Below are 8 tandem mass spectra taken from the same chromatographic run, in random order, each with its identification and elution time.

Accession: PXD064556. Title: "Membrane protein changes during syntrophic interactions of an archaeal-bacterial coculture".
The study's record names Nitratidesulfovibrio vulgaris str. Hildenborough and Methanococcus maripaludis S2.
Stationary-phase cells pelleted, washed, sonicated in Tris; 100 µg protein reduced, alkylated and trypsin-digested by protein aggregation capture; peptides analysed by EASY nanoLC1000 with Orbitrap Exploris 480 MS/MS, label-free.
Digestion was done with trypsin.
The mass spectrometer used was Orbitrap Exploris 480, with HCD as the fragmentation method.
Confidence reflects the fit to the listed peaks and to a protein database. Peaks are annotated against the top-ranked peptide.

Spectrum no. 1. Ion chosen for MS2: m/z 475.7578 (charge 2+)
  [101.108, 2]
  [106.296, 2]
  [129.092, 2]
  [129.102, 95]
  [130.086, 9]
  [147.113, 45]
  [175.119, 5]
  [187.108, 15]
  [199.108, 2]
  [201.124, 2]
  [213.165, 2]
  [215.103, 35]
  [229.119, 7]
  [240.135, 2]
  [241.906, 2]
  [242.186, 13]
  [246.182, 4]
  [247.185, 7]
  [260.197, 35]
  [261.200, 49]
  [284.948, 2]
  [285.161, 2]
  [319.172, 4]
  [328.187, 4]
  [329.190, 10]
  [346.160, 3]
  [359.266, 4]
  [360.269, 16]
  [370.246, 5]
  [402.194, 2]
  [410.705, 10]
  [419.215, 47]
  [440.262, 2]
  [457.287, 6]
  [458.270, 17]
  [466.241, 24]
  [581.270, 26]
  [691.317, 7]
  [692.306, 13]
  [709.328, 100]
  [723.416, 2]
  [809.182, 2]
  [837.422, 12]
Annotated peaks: 175.119 y1, 319.172 y3, 466.241 y4, 581.270 y5, 709.328 y6, 837.422 y7, 419.215 y7++, 242.186 b2, 370.246 b3, 691.317 y6-H2O, 692.306 y6-NH3, 346.160 y6-H2O++, 410.705 y7-NH3++, 101.108 imm. K
ID: IKQDFGSR (almost certain, 99%)
RT (min): 8.6

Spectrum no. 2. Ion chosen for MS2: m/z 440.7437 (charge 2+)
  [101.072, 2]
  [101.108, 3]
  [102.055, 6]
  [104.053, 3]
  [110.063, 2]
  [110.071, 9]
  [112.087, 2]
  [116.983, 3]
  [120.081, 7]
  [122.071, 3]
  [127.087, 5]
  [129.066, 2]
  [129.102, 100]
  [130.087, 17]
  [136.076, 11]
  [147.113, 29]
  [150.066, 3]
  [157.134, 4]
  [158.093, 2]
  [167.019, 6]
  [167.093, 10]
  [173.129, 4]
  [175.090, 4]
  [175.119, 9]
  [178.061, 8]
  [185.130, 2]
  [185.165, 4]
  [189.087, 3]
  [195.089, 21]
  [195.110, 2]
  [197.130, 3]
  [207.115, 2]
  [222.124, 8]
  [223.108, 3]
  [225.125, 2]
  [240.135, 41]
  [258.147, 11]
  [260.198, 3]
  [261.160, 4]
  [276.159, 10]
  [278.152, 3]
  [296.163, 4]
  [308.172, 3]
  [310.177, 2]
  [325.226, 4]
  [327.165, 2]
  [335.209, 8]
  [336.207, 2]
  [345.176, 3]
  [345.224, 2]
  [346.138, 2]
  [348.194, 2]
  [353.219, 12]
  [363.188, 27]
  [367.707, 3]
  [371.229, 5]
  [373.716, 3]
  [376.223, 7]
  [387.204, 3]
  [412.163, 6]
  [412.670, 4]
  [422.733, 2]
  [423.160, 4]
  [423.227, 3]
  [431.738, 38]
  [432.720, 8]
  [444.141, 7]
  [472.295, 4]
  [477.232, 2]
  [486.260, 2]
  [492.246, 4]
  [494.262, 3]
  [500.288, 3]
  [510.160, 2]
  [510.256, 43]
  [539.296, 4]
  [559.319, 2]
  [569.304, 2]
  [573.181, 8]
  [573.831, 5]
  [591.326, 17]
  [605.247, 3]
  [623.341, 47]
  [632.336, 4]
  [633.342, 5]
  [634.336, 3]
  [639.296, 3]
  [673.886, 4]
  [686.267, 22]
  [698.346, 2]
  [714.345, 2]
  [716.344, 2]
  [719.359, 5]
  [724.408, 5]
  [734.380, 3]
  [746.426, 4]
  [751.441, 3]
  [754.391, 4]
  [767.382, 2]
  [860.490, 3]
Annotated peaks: 147.113 y1, 276.159 y2, 363.188 y3, 510.256 y4, 623.341 y5, 751.441 y6, 376.223 y6++, 258.147 b2, 371.229 b3, 734.380 b6, 129.102 y1-H2O, 130.087 y1-NH3, 345.176 y3-H2O, 492.246 y4-H2O, 367.707 y6-NH3++, 240.135 b2-H2O, 353.219 b3-H2O, 500.288 b4-H2O, 102.055 a1, 431.738 precursor-H2O++, 261.160 int(IF), 348.194 int(IFS), 101.108 imm. K, 120.081 imm. F
ID: EKIFSEK (almost certain, 99%)
RT (min): 10.4

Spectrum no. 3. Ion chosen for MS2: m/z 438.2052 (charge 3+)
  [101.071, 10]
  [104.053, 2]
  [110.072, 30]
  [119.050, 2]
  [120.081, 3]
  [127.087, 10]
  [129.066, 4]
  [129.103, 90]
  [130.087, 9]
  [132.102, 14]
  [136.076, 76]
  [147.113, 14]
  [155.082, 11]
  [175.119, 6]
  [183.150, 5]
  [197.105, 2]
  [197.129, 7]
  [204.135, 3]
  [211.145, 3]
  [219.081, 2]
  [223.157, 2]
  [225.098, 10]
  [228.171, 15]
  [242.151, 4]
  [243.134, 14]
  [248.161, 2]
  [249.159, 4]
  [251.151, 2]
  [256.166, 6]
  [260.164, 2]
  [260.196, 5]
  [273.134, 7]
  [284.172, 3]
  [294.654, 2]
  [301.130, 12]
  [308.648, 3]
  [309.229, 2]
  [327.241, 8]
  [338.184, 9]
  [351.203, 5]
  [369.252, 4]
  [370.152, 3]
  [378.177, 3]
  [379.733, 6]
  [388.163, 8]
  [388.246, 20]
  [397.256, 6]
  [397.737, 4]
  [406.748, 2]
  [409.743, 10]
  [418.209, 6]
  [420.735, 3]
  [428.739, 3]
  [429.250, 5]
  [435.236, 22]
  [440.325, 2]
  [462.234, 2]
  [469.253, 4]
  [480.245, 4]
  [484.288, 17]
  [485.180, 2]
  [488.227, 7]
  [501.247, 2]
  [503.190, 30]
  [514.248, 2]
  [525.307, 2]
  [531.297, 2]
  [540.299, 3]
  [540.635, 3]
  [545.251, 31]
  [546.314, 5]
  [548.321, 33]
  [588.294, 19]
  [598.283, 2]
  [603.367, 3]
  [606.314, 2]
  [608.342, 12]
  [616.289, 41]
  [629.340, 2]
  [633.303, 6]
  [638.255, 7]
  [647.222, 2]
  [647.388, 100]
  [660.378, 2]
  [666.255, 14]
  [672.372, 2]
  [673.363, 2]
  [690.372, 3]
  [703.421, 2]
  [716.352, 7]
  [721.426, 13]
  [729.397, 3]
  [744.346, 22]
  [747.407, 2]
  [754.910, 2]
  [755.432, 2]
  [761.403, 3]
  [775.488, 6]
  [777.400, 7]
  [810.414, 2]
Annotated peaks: 147.113 y1, 260.196 y2, 397.256 y3, 484.288 y4, 810.414 y6, 301.130 b2, 388.163 b3, 503.190 b4, 666.255 b5, 129.103 y1-H2O, 130.087 y1-NH3, 629.340 y5-H2O, 370.152 b3-H2O, 485.180 b4-H2O, 273.134 a2, 638.255 a5, 501.247 int(YSHI), 110.072 imm. H, 136.076 imm. Y
ID: HYSDYYSHIK (almost certain, 99%)
Likely co-fragmented peptide: VKVLPYR [z=2] - 175.119 y1, 228.171 b2, 327.241 b3, 338.184 y2, 435.236 y3, 440.325 b4, 548.321 y4, 647.388 y5, 775.488 y6
RT (min): 13.6

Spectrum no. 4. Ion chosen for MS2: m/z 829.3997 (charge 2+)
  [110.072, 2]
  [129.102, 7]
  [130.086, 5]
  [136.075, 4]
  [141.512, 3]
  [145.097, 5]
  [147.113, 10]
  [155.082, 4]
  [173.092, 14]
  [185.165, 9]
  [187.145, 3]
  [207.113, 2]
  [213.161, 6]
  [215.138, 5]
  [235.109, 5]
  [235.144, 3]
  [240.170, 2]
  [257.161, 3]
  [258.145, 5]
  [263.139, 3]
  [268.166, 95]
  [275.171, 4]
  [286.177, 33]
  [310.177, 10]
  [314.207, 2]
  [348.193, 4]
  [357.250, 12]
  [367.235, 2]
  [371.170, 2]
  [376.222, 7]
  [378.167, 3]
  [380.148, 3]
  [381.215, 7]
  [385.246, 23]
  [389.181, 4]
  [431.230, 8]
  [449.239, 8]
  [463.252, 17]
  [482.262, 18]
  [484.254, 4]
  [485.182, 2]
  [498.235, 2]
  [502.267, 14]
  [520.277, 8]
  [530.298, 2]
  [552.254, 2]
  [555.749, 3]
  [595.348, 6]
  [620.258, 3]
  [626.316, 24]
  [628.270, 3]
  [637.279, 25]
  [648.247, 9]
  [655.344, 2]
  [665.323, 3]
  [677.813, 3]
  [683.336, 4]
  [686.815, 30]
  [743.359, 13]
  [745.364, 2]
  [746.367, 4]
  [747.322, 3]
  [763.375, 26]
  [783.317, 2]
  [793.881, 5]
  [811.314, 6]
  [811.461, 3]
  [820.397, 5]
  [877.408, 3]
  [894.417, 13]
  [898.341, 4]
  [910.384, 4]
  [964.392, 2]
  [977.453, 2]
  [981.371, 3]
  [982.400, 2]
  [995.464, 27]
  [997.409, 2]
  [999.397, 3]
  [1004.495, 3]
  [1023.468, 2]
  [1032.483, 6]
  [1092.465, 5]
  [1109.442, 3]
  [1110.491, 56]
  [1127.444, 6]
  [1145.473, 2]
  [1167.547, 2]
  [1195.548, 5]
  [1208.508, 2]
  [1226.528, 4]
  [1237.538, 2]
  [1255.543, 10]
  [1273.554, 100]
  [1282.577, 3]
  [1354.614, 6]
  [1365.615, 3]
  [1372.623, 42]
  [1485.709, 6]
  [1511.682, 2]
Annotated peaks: 147.113 y1, 275.171 y2, 376.222 y3, 463.252 y4, 626.316 y5, 763.375 y6, 894.417 y7, 995.464 y8, 498.235 y8++, 1110.491 y9, 555.749 y9++, 1273.554 y10, 637.279 y10++, 1372.623 y11, 686.815 y11++, 1485.709 y12, 743.359 y12++, 793.881 y13++, 173.092 b2, 286.177 b3, 385.246 b4, 1032.483 b9, 1195.548 b10, 1282.577 b11, 1511.682 b13, 129.102 y1-H2O, 130.086 y1-NH3, 257.161 y2-H2O, 258.145 y2-NH3, 745.364 y6-H2O, 977.453 y8-H2O, 1255.543 y10-H2O, 628.270 y10-H2O++, 1354.614 y11-H2O, 677.813 y11-H2O++, 155.082 b2-H2O, 268.166 b3-H2O, 367.235 b4-H2O, 530.298 b5-H2O, 746.367 b7-H2O, 877.408 b8-H2O, 1365.615 b12-H2O, 145.097 a2, 357.250 a4, 1004.495 a9, 1167.547 a10, 820.397 precursor-H2O++, 185.165 int(IV-CO), 187.145 int(TI-CO), 213.161 int(IV), 215.138 int(TI), 235.144 int(VY-CO), 263.139 int(VY), 314.207 int(TIV), 378.167 int(VYD), 380.148 int(YDT), 485.182 int(DTMH), 110.072 imm. H, 136.075 imm. Y
ID: ATIVYDTMHYSTQK (almost certain, 99%)
RT (min): 21.8

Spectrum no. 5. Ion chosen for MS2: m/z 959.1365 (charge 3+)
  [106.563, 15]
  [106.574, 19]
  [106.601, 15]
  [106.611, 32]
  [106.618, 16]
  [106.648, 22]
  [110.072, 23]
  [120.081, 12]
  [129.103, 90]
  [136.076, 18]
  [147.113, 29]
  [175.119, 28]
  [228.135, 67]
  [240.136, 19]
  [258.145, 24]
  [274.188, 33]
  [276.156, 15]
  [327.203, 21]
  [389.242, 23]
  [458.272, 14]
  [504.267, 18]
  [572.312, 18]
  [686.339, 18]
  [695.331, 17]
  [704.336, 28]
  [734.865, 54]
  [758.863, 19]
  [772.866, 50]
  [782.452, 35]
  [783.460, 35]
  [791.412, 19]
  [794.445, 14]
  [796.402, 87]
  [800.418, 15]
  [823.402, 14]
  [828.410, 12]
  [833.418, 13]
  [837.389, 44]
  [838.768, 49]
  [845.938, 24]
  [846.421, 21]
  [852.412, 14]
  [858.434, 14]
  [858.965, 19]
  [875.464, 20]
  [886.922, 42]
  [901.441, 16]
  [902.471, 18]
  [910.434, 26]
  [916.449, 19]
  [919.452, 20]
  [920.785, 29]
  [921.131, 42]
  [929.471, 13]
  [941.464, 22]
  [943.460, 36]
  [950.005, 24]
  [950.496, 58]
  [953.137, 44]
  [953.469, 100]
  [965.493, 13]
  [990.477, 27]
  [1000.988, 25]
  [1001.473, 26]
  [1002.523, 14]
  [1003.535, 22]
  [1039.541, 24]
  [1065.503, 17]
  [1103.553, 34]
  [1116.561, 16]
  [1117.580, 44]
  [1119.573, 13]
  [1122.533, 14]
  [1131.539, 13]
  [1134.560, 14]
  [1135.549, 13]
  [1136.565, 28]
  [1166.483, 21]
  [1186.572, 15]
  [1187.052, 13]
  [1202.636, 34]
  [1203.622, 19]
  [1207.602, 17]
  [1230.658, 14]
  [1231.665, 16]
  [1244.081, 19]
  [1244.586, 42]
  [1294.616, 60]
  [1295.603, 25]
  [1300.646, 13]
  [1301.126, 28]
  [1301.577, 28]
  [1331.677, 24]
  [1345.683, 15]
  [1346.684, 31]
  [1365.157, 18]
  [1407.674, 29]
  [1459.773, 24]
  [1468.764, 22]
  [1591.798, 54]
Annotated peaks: 147.113 y1, 276.156 y2, 389.242 y3, 504.267 y4, 875.464 y7, 990.477 y8, 1103.553 y9, 1202.636 y10, 1331.677 y11, 734.865 y12++, 791.412 y13++, 838.768 y20+++, 1166.483 b9, 1407.674 b11, 704.336 b11++, 772.866 b12++, 837.389 b13++, 886.922 b14++, 943.460 b15++, 1000.988 b16++, 1065.503 b17++, 1122.533 b18++, 1186.572 b19++, 1244.081 b20++, 1300.646 b21++, 1365.157 b22++, 129.103 y1-H2O, 258.145 y2-H2O, 858.434 y7-NH3, 695.331 b11-H2O++, 953.137 precursor-H2O+++, 953.469 precursor-NH3+++, 110.072 imm. H, 136.076 imm. Y, 1244.586 b20++ isotope
ID: DMDYRELNEKIHEVLDENKDLEK (almost certain, 99%)
RT (min): 35.6

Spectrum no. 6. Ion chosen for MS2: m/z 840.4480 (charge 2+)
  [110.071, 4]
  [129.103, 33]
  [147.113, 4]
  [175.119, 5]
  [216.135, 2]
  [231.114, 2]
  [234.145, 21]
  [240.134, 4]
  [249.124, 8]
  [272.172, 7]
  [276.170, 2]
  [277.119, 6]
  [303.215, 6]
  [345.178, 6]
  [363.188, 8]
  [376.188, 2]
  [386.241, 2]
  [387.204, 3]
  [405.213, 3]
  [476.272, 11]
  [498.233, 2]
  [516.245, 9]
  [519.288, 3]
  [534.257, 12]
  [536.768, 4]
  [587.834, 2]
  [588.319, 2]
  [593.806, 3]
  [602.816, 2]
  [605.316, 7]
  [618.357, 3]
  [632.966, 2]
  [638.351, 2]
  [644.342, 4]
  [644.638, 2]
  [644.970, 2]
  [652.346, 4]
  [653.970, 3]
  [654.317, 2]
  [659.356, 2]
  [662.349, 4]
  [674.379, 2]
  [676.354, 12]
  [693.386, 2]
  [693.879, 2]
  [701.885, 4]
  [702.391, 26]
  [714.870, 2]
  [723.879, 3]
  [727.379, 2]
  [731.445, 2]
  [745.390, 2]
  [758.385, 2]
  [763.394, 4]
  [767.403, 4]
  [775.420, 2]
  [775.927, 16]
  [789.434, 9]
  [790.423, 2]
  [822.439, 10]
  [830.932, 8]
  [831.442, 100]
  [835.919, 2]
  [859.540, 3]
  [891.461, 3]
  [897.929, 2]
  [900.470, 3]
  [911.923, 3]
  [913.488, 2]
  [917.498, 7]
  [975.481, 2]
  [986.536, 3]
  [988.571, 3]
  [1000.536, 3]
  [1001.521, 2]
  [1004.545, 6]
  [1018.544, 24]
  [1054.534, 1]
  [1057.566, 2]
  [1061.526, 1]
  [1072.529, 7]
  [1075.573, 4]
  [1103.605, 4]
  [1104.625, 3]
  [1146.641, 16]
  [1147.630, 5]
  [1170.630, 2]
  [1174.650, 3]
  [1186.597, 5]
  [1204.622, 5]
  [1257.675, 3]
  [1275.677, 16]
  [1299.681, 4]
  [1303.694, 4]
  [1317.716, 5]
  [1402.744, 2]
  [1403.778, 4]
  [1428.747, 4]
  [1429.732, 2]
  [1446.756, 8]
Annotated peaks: 147.113 y1, 234.145 y2, 363.188 y3, 476.272 y4, 605.316 y5, 676.354 y6, 789.434 y7, 917.498 y8, 1018.544 y9, 1146.641 y10, 1275.677 y11, 638.351 y11++, 1403.778 y12, 702.391 y12++, 775.927 y13++, 277.119 b2, 405.213 b3, 534.257 b4, 662.349 b5, 763.394 b6, 891.461 b7, 1004.545 b8, 1075.573 b9, 1204.622 b10, 602.816 b10++, 1317.716 b11, 659.356 b11++, 1446.756 b12, 723.879 b12++, 767.403 b13++, 129.103 y1-H2O, 216.135 y2-H2O, 345.178 y3-H2O, 900.470 y8-NH3, 1000.536 y9-H2O, 1001.521 y9-NH3, 1257.675 y11-H2O, 693.386 y12-H2O++, 693.879 y12-NH3++, 387.204 b3-H2O, 516.245 b4-H2O, 644.342 b5-H2O, 745.390 b6-H2O, 986.536 b8-H2O, 1057.566 b9-H2O, 593.806 b10-H2O++, 1428.747 b12-H2O, 1429.732 b12-NH3, 714.870 b12-H2O++, 758.385 b13-H2O++, 249.124 a2, 831.442 precursor-H2O++, 276.170 int(FK), 386.241 int(KEK)
ID: EFKEKTQIAELESK (almost certain, 99%)
RT (min): 16.8

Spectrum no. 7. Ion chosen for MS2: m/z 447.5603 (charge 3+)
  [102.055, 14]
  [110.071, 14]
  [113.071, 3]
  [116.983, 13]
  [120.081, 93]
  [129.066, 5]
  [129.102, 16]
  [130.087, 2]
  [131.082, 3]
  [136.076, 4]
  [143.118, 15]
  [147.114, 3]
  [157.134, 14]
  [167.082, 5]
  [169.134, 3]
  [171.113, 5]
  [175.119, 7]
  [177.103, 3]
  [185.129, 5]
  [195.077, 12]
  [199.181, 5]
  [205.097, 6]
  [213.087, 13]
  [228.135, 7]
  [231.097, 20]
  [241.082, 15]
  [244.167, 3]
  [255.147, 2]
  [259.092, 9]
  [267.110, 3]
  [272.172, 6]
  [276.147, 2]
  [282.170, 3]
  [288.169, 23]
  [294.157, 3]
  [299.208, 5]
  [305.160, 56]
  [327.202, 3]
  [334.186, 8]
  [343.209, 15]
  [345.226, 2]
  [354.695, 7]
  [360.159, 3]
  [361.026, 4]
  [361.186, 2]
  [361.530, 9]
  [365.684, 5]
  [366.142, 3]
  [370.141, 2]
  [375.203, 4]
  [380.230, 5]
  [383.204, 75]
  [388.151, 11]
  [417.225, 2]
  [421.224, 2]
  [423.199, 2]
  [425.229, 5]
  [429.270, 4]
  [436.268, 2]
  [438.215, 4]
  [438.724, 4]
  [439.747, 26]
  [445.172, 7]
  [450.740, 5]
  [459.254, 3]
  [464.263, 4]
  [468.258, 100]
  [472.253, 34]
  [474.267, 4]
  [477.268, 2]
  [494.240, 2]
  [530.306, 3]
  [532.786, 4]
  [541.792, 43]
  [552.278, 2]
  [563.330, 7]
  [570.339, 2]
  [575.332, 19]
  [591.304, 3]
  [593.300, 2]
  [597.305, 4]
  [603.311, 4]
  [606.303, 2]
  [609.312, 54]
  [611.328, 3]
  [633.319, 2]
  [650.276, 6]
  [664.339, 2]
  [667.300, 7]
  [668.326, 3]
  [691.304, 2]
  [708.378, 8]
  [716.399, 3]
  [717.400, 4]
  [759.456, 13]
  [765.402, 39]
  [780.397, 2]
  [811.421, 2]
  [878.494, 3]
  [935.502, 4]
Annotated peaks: 175.119 y1, 272.172 y2, 343.209 y3, 472.253 y4, 609.312 y5, 305.160 y5++, 708.378 y6, 354.695 y6++, 765.402 y7, 383.204 y7++, 878.494 y8, 439.747 y8++, 935.502 y9, 468.258 y9++, 541.792 y10++, 361.530 y10+++, 259.092 b2, 255.147 y2-NH3, 591.304 y5-H2O, 459.254 y9-H2O++, 532.786 y10-H2O++, 597.305 y11-H2O++, 241.082 b2-H2O, 388.151 b3-H2O, 445.172 b4-H2O, 102.055 a1, 231.097 a2, 143.118 int(GI-CO), 171.113 int(GI), 177.103 int(FG-CO), 205.097 int(FG), 228.135 int(GIG), 267.110 int(HE), 294.157 int(GVH), 327.202 int(GIGV), 375.203 int(FGIG), 423.199 int(GVHE), 110.071 imm. H, 120.081 imm. F
ID: EEFGIGVHEAPR (almost certain, 99%)
RT (min): 19.3

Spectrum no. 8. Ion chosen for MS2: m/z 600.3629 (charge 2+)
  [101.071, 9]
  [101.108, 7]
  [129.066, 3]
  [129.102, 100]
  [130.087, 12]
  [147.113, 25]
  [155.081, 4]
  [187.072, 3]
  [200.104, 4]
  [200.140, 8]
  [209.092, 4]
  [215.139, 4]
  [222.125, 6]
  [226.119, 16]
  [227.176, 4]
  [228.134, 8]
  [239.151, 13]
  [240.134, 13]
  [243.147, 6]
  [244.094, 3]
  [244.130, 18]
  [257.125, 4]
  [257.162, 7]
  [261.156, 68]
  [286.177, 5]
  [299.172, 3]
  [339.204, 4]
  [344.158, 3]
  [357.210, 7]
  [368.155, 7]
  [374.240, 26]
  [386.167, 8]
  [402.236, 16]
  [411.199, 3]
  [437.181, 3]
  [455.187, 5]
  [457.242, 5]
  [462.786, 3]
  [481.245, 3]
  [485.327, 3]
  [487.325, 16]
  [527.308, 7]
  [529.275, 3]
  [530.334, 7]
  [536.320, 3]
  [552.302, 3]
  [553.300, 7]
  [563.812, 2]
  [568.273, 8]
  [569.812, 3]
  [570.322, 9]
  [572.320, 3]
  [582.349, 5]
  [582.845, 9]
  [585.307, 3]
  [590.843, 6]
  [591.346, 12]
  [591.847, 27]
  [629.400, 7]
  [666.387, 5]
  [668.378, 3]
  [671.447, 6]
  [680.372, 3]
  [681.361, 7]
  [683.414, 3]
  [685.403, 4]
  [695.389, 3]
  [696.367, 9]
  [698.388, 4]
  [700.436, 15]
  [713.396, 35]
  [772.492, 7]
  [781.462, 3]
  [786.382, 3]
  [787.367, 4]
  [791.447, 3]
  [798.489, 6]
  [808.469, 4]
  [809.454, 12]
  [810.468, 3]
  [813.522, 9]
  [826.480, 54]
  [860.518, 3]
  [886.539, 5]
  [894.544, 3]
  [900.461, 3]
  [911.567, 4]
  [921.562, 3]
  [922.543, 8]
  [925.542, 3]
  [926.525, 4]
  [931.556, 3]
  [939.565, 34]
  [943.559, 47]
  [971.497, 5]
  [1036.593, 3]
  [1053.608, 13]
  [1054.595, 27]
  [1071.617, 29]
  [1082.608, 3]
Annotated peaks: 147.113 y1, 261.156 y2, 374.240 y3, 487.325 y4, 671.447 y6, 772.492 y7, 886.539 y8, 943.559 y9, 1071.617 y10, 257.162 b2, 529.275 b5, 713.396 b7, 826.480 b8, 939.565 b9, 1053.608 b10, 527.308 b10++, 129.102 y1-H2O, 130.087 y1-NH3, 243.147 y2-H2O, 244.130 y2-NH3, 357.210 y3-NH3, 925.542 y9-H2O, 926.525 y9-NH3, 1054.595 y10-NH3, 239.151 b2-H2O, 240.134 b2-NH3, 411.199 b4-NH3, 695.389 b7-H2O, 696.367 b7-NH3, 808.469 b8-H2O, 809.454 b8-NH3, 921.562 b9-H2O, 922.543 b9-NH3, 101.108 a1, 685.403 a7, 798.489 a8, 911.567 a9, 591.847 precursor-NH3++, 200.140 int(IN-CO), 227.176 int(LL), 228.134 int(IN), 286.177 int(TAL), 344.158 int(GNTA), 101.071 imm. Q
ID: KQGNTALLINK (almost certain, 99%)
RT (min): 12.9